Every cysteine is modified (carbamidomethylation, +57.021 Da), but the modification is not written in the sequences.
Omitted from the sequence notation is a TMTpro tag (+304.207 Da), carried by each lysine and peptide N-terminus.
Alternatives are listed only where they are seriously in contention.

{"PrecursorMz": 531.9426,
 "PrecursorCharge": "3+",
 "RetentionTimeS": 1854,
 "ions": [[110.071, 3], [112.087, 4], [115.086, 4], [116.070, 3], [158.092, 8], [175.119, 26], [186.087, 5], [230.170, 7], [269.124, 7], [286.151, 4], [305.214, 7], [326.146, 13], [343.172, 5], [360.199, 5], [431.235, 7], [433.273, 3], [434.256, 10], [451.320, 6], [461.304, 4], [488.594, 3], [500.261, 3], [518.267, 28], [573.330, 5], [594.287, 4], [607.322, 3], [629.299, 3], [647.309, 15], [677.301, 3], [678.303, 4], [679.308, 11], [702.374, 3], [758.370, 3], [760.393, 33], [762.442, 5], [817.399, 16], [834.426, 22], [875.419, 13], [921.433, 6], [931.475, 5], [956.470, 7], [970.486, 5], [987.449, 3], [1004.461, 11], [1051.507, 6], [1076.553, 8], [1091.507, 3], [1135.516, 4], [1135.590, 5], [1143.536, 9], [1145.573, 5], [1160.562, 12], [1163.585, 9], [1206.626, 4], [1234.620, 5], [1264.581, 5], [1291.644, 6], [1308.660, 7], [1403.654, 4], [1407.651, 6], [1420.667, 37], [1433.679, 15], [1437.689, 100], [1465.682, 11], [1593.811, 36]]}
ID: EREDLESAGQR (high)
PTMs: only the fixed ones
Precursor error: -1.2 ppm
Matched intensity: 52%
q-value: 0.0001
Stretches of unproven order: none
Assignments: 175.119 y1, 360.199 y3, 431.235 y4, 518.267 y5, 647.309 y6, 760.393 y7, 875.419 y8, 1004.461 y9, 1160.562 y10, 434.256 b1, 834.426 b4, 1076.553 b6, 1163.585 b7, 1234.620 b8, 1291.644 b9, 158.092 y1-NH3, 286.151 y2-NH3, 343.172 y3-NH3, 500.261 y5-H2O, 629.299 y6-H2O, 1143.536 y10-NH3, 573.330 b2-NH3, 702.374 b3-NH3, 817.399 b4-NH3, 1145.573 b7-H2O, 1135.590 a7, 1206.626 a8, 1593.811 parent, 186.087 internal GQ, 112.087 immonium R-NH3, 305.214 cleaved tag

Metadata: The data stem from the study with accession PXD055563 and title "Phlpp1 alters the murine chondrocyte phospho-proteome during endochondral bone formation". Organism(s): Mus musculus. The sample: material: chondrocytes; extract: total protein (unenriched); fraction: 04. Proteins were digested with trypsin. The measurements were made on Orbitrap Fusion Lumos.